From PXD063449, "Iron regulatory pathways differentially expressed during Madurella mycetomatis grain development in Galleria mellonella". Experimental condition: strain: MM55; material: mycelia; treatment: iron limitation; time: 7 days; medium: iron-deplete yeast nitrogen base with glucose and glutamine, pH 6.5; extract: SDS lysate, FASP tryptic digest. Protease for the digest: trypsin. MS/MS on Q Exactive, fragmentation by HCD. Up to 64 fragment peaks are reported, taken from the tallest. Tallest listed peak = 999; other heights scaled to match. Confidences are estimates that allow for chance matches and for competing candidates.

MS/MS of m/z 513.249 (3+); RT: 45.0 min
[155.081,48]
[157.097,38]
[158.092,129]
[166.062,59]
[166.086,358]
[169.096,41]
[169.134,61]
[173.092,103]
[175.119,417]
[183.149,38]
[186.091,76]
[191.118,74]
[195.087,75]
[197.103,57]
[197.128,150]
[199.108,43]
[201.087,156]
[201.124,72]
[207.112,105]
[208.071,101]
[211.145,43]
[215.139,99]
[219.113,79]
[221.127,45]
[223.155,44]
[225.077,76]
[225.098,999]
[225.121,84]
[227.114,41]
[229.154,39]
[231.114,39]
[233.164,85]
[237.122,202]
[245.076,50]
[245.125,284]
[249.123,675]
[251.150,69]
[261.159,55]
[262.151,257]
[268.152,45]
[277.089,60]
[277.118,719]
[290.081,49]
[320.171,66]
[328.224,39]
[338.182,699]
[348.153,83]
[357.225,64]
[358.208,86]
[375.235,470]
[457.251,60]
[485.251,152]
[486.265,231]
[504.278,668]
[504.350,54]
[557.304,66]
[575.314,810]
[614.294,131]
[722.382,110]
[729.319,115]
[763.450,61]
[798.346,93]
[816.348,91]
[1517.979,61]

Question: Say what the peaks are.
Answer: y1-NH3 at 158.092 | internal AE-CO at 173.092 | y1 at 175.119 | internal FA-CO at 191.118 | a2 at 197.103 | internal AE at 201.087 | internal IS at 201.124 | internal FA at 219.113 | internal HI-CO at 223.155 | b2 at 225.098 | internal IF-CO at 233.164 | internal ED at 245.076 | y2-NH3 at 245.125 | internal FE-CO at 249.123 | internal HI at 251.150 | internal IF at 261.159 | y2 at 262.151 | internal FE at 277.118 | b3-H2O at 320.171 | b3 at 338.182 | internal FAE at 348.153 | y3-H2O at 357.225 | y3-NH3 at 358.208 | y3 at 375.235 | b4 at 485.251 | y4-H2O at 486.265 | y4 at 504.278 | y5-H2O at 557.304 | y5 at 575.314 | b5 at 614.294 | y6 at 722.382 | b6 at 729.319 | b7-H2O at 798.346 | b7 at 816.348

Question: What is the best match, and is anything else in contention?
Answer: SHIFEDSFAEISR
Posterior probability: 99%

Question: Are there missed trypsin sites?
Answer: No.

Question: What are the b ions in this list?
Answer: b2, b3, b4, b5, b6 and b7.